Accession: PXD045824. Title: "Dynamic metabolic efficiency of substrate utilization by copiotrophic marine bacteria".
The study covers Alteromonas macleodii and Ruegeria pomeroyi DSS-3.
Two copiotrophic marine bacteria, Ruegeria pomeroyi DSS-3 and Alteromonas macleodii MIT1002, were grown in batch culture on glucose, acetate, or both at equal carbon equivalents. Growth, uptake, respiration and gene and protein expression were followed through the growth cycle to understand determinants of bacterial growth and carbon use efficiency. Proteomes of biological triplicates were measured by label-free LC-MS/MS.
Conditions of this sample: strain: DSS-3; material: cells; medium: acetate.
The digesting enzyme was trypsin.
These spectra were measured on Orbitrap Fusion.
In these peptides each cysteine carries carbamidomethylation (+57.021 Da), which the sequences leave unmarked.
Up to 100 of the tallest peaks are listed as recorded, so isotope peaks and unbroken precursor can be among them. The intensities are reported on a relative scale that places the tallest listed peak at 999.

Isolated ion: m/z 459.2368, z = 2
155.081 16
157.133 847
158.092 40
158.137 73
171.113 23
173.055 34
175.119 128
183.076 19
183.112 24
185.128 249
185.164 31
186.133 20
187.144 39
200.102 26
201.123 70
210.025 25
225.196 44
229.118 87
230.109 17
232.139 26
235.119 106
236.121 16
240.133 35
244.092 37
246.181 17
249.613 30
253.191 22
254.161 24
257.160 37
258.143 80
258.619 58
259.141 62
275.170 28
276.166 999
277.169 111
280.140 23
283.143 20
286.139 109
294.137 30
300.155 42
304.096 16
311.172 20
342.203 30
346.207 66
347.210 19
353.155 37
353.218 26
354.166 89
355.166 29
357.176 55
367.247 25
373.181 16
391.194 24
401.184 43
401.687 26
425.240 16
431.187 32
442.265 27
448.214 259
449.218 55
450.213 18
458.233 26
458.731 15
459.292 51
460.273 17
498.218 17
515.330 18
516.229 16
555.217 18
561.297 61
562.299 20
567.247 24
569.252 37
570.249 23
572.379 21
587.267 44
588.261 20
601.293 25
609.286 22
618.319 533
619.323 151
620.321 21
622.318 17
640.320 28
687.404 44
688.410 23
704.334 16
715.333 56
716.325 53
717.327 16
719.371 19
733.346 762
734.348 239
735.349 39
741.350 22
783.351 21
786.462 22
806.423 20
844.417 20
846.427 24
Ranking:
  ALDGLGDTR | confident, 99%
PTMs: none
Formula: C37H64N12O15
Intensity explained: 73%
Order not shown by the fragments: none
Fragment annotation: 175.12 y1, 276.17 y2, 391.19 y3, 448.21 y4, 561.30 y5, 618.32 y6, 733.35 y7, 846.43 y8, 185.13 b2, 300.16 b3, 357.18 b4, 158.09 y1-NH3, 259.14 y2-NH3, 373.18 y3-H2O, 431.19 y4-NH3, 601.29 y6-NH3, 715.33 y7-H2O, 716.33 y7-NH3, 157.13 a2, 171.11 internal GL, 173.06 internal DG, 201.12 internal LD-CO, 229.12 internal LD, 286.14 internal LDG, 158.14 a2 13C, 186.13 b2 13C, 277.17 y2 13C, 449.22 y4 13C, 562.30 y5 13C, 619.32 y6 13C, 620.32 y6 13C2, 717.33 y7-NH3 13C, 734.35 y7 13C, 735.35 y7 13C2